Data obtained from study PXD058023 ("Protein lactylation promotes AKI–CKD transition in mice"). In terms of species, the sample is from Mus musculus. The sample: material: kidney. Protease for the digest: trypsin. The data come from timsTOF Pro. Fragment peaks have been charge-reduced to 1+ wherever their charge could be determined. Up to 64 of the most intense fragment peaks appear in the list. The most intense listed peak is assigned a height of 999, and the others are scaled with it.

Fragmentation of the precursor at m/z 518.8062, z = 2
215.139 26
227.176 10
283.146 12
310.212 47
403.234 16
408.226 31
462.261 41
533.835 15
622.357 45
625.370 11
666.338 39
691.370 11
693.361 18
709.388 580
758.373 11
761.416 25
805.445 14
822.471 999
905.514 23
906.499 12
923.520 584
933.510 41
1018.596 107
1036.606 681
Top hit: ITISK[+86.0368]NFK - 90%
Mods: hydroxyisobutyrylation on K5
Calculated monoisotopic mass: 1035.5964 Da
Precursor error: +1.4 ppm
Cleavages seen: 5 of 7
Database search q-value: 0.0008
Protein match: Mitochondrial disaggregase (Clpb, Q60649)
Position in protein: 504-511
Species: Mus musculus
Precursor neutral mass: 1035.598 Da
Stretches of unproven order: N6-K8
Peaks accounted for:
  822.471 y6
  1036.606 prec
  923.520 y7
  709.388 y5
  310.212 b3-H2O
  622.357 y4
  462.261 y7 2+
  408.226 y3
  215.139 b2
  905.514 y7-H2O
  805.445 y6-NH3
  906.499 y7-NH3